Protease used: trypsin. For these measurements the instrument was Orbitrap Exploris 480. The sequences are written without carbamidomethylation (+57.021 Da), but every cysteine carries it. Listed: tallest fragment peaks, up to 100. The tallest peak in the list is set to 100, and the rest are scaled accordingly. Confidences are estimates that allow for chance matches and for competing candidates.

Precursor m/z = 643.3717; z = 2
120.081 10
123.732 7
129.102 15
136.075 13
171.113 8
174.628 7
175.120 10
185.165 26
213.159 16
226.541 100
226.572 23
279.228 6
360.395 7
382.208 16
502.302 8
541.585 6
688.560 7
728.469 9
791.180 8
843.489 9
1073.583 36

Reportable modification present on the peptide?
No reportable modification.

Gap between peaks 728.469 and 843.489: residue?
Peak-to-peak difference 115.020; matches aspartate (D), residue mass 115.027.

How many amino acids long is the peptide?
A total of 11 residues.

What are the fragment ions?
y9: 1073.583
a2: 185.165
b2: 213.159
y1: 175.120
y6: 728.469
y7: 843.489
y4: 502.302

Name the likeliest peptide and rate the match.
- VLTEDLLEVVR - almost certain